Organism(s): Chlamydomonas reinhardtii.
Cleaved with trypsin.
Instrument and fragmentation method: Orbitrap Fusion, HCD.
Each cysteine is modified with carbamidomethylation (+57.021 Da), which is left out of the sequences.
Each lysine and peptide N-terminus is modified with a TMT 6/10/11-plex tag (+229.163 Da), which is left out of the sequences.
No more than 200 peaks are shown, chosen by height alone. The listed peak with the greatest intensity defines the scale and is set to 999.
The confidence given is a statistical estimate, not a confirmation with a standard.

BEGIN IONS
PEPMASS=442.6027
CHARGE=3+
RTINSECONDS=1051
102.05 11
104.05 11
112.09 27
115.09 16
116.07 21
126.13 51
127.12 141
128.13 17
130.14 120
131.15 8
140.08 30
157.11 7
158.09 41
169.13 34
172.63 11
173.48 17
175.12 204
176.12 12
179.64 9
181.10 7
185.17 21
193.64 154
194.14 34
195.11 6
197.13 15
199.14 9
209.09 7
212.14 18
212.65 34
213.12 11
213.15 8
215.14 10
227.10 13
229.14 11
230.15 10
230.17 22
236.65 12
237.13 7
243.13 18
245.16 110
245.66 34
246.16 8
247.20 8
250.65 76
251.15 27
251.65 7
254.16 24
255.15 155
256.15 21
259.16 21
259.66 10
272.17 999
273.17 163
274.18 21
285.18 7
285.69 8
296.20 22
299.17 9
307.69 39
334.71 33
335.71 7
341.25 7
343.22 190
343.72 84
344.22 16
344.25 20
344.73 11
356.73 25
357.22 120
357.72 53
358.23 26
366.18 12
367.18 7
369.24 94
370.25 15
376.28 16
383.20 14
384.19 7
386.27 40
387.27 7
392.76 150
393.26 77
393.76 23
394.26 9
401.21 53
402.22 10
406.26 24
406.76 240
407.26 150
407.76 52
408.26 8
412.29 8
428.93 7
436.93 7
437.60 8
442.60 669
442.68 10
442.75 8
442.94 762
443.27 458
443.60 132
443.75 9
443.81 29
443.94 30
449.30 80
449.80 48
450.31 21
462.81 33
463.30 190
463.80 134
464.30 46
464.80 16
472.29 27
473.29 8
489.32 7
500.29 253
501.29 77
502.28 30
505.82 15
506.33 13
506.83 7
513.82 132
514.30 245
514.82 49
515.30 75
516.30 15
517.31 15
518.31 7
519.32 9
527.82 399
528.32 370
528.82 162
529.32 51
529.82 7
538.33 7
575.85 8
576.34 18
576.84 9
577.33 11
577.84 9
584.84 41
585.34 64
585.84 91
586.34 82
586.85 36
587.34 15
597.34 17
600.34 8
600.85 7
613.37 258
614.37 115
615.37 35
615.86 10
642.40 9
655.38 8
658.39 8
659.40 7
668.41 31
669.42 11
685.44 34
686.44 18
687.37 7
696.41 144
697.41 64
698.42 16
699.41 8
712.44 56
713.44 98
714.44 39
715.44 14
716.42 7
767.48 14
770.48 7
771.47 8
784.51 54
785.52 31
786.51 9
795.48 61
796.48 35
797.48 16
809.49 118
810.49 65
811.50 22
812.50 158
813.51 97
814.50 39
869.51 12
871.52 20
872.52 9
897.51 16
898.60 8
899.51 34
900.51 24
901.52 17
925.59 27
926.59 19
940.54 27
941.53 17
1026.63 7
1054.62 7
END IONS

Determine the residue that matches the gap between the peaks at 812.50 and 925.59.
Observed 113.09, residue mass 113.08, matched to leucine or isoleucine (L/I).

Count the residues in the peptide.
The peptide is 9 residues long.

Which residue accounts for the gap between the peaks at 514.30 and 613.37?
The two peaks differ by 99.07; this matches valine (V), residue mass 99.07.

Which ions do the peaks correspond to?
y1 175.12
y2 272.17
y3 401.21
y4 514.30
y5 613.37
y6 712.44
y7 809.49
y8 940.54
b1 386.27
b1++ 193.64
b2 517.31
b2++ 259.16
b3++ 307.69
b4 713.44
b4++ 357.22
b5 812.50
b5++ 406.76
b6 925.59
b6++ 463.30
b7 1054.62
b7++ 527.82
b8++ 576.34
y1-H2O 157.11
y1-NH3 158.09
y2-H2O 254.16
y2-NH3 255.15
y3-H2O 383.20
y3-NH3 384.19
b2-NH3 500.29
b2-NH3++ 250.65
b3-NH3 597.34
b3-NH3++ 299.17
b4-NH3 696.41
b5-NH3 795.48
a2 489.32
a4 685.44
a5 784.51
a7 1026.63
parent-NH3+++ 436.93
parent+++ 442.60
int. PV-CO 169.13
int. PV 197.13
int. VV 199.14
int. EP-H2O 209.09
int. IE-CO 215.14
int. EP 227.10
int. IE 243.13
int. PVV 296.20
int. PVVIE 538.33
E immonium 102.05
M immonium 104.05
R-NH3 immonium 112.09
whole tag 230.17
reporter 126.13
reporter 127.12
reporter 128.13
reporter 130.14
reporter 131.15
y1 isotope 176.12
b1++ isotope 194.14
b2-NH3++ isotope 251.15
b2-NH3++ 2nd isotope 251.65
y2-NH3 isotope 256.15
b2++ isotope 259.66
y2 isotope 273.17
y2 2nd isotope 274.18
b4++ isotope 357.72
b4++ 2nd isotope 358.23
y3 isotope 402.22
b5++ isotope 407.26
b5++ 2nd isotope 407.76
b5++ 3rd isotope 408.26
parent+++ isotope 442.94
parent+++ 2nd isotope 443.27
parent+++ 3rd isotope 443.60
b6++ isotope 463.80
b6++ 2nd isotope 464.30
b6++ 3rd isotope 464.80
b2-NH3 isotope 501.29
y4 isotope 515.30
b2 isotope 518.31
b7++ isotope 528.32
b7++ 2nd isotope 528.82
b7++ 3rd isotope 529.32
b8++ isotope 576.84
y5 isotope 614.37
y5 2nd isotope 615.37
a4 isotope 686.44
b4-NH3 isotope 697.41
b4-NH3 2nd isotope 698.42
b4 isotope 714.44
b4 2nd isotope 715.44
a5 isotope 785.52
b5-NH3 isotope 796.48
y7 isotope 810.49
y7 2nd isotope 811.50
b5 isotope 813.51
b6 isotope 926.59
y8 isotope 941.53

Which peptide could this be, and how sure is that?
RMPVVIEPR (0.99)

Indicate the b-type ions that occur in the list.
b1, b2, b3, b4, b5, b6, b7 and b8.

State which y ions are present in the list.
y1, y2, y3, y4, y5, y6, y7 and y8.